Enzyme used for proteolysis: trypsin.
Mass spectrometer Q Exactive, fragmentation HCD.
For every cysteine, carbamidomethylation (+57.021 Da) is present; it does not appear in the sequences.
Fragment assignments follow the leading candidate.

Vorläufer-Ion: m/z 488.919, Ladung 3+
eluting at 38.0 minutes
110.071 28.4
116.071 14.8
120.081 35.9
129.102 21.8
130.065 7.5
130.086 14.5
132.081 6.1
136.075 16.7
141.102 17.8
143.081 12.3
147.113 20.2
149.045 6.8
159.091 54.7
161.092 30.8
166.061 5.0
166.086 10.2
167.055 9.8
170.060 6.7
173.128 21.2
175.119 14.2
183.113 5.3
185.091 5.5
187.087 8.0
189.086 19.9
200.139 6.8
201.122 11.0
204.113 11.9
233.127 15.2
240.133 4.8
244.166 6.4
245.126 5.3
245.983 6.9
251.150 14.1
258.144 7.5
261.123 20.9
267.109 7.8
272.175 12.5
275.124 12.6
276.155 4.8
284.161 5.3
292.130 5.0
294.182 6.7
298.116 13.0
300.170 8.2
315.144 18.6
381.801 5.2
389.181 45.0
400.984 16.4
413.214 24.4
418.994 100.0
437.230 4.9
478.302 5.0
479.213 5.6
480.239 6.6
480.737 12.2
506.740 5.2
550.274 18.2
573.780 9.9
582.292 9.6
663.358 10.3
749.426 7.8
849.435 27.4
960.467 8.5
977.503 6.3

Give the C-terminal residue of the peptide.
Lysine [K].

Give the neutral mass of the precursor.
Mass (neutral) 1463.735 Da, computed as (m/z − 1.00728) × 3.

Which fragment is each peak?
147.113 = y1 +K, 276.155 = y2 +E, 413.214 = y3 +H, 550.274 = y4 +H, 663.358 = y5 +I, 849.435 = y6 +W, 977.503 = y7 +Q, 582.292 = y8 2+ +W, 189.086 = b2 +TS, 129.102 = y1-H2O, 130.086 = y1-NH3, 258.144 = y2-H2O, 960.467 = y7-NH3, 480.737 = y7-NH3 2+, 573.780 = y8-NH3 2+, 284.161 = b3-H2O, 161.092 = a2, 437.230 = internal WIH, 110.071 = Imm-H, 159.091 = Imm-W

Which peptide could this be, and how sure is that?
TSIWQWIHHEK [99%]

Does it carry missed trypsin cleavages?
None were missed.

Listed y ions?
y1, y2, y3, y4, y5, y6, y7 and y8.

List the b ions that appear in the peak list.
b2.